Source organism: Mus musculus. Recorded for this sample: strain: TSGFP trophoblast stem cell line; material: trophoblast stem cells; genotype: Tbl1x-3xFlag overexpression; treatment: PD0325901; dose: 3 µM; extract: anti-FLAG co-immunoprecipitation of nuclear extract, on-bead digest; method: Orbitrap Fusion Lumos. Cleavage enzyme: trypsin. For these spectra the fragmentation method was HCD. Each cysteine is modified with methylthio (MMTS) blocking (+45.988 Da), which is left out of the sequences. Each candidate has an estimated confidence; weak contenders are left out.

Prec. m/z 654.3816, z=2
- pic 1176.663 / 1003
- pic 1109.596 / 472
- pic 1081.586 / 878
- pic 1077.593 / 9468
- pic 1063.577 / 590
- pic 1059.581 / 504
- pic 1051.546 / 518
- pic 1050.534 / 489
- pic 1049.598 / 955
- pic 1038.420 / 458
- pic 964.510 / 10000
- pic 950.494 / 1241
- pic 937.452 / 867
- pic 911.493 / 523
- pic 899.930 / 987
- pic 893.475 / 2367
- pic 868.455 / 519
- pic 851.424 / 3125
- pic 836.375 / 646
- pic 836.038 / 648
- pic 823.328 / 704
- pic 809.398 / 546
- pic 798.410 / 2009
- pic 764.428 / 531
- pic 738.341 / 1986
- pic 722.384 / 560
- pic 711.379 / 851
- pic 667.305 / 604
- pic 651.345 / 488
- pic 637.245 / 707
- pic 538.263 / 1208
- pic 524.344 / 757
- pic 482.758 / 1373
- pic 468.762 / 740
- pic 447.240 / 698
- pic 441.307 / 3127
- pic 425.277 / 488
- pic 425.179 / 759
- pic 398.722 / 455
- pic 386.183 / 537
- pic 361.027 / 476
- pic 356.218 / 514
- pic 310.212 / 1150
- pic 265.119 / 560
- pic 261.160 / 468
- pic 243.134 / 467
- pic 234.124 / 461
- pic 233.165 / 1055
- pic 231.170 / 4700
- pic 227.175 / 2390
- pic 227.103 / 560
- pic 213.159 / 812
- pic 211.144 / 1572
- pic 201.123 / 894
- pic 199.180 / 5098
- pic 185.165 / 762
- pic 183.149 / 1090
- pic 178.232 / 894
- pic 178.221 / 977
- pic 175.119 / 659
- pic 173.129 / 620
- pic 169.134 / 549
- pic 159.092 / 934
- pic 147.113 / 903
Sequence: LIEALSHEAIVL
Chance of being right: 99%
Elemental formula: C60H102N14O18
Theoretical neutral mass: 1306.7497 Da
Mass error: -0.8 ppm
Explained intensity: 53%
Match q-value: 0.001
Peptide ends: one end was not made by the enzyme
Peaks accounted for:
- pic 1176.663 / 1003 "b11"
- pic 1109.596 / 472 "?"
- pic 1081.586 / 878 "y10"
- pic 1077.593 / 9468 "b10"
- pic 1063.577 / 590 "y10-H2O"
- pic 1059.581 / 504 "b10-H2O"
- pic 1051.546 / 518 "?"
- pic 1050.534 / 489 "?"
- pic 1049.598 / 955 "a10"
- pic 1038.420 / 458 "?"
- pic 964.510 / 10000 "b9"
- pic 950.494 / 1241 "?"
- pic 937.452 / 867 "?"
- pic 911.493 / 523 "?"
- pic 899.930 / 987 "?"
- pic 893.475 / 2367 "b8"
- pic 868.455 / 519 "?"
- pic 851.424 / 3125 "?"
- pic 836.375 / 646 "?"
- pic 836.038 / 648 "?"
- pic 823.328 / 704 "?"
- pic 809.398 / 546 "?"
- pic 798.410 / 2009 "?"
- pic 764.428 / 531 "b7"
- pic 738.341 / 1986 "?"
- pic 722.384 / 560 "?"
- pic 711.379 / 851 "?"
- pic 667.305 / 604 "?"
- pic 651.345 / 488 "?"
- pic 637.245 / 707 "?"
- pic 538.263 / 1208 "?"
- pic 524.344 / 757 "?"
- pic 482.758 / 1373 "b9²⁺"
- pic 468.762 / 740 "?"
- pic 447.240 / 698 "b8²⁺"
- pic 441.307 / 3127 "?"
- pic 425.277 / 488 "?"
- pic 425.179 / 759 "internal-SHEA"
- pic 398.722 / 455 "?"
- pic 386.183 / 537 "?"
- pic 361.027 / 476 "?"
- pic 356.218 / 514 "b3"
- pic 310.212 / 1150 "?"
- pic 265.119 / 560 "?"
- pic 261.160 / 468 "?"
- pic 243.134 / 467 "internal-IE"
- pic 234.124 / 461 "?"
- pic 233.165 / 1055 "?"
- pic 231.170 / 4700 "y2"
- pic 227.175 / 2390 "b2"
- pic 227.103 / 560 "?"
- pic 213.159 / 812 "y2-H2O"
- pic 211.144 / 1572 "?"
- pic 201.123 / 894 "internal-LS"
- pic 199.180 / 5098 "a2"
- pic 185.165 / 762 "?"
- pic 183.149 / 1090 "?"
- pic 178.232 / 894 "?"
- pic 178.221 / 977 "?"
- pic 175.119 / 659 "?"
- pic 173.129 / 620 "internal-LS-CO"
- pic 169.134 / 549 "?"
- pic 159.092 / 934 "?"
- pic 147.113 / 903 "?"